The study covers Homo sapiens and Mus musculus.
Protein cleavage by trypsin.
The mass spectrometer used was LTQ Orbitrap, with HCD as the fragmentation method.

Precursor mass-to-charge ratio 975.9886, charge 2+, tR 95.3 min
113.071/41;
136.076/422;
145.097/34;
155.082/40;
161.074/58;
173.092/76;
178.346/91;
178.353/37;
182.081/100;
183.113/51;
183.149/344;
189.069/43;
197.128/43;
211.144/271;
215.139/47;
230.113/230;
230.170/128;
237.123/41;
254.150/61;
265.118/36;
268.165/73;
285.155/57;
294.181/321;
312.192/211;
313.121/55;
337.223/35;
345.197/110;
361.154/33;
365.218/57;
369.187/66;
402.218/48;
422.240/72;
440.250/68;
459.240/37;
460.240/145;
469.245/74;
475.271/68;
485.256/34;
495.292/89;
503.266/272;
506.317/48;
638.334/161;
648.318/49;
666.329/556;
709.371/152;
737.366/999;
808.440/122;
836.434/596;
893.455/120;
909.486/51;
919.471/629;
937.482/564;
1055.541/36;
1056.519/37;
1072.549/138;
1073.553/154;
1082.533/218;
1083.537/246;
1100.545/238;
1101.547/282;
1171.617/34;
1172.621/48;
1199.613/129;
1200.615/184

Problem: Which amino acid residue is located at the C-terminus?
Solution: Tyrosine, i.e. Y.

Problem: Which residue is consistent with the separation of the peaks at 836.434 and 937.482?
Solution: A difference of 101.048 is observed; it matches threonine (T), residue mass 101.048.

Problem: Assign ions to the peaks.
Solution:
b5 737.366
b7-H2O 919.471
b6 836.434
b7 937.482
b4 666.329
immonium Y 136.076
internal-PL-CO 183.149
internal-PLT-H2O 294.181
b8 isotope 1101.547
b3 503.266
internal-PL 211.144
b8-H2O isotope 1083.537
b8 1100.545
internal-TAG 230.113
b8-H2O 1082.533
internal-PLT 312.192
b9 isotope 1200.615
a4 638.334
a8 isotope 1073.553
a5 709.371
a8 1072.549
b9 1199.613
intact tag 230.170
a6 808.440
b1 345.197
y1 182.081
internal-TA 173.092
a3 475.271
internal-PLTAG 440.250
internal-GM-CO 161.074
y2 313.121
a7 909.486
b4-H2O 648.318
b2 402.218
a9 isotope 1172.621
internal-LT 215.139
internal-GM 189.069
internal-VP 197.128
internal-TY-CO 237.123
internal-TA-H2O 155.082
internal-TY 265.118
b3-H2O 485.256
a9 1171.617
internal-TA-CO 145.097
internal-TAGM 361.154

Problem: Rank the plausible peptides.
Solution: {"[+229.1629]-DGTYAVTYVPLTAGMY": "secure, 99%"}

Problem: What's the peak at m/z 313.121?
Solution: The peak at m/z 313.121 is the ion y2, which here means the last 2 residues (MY), charge 1+.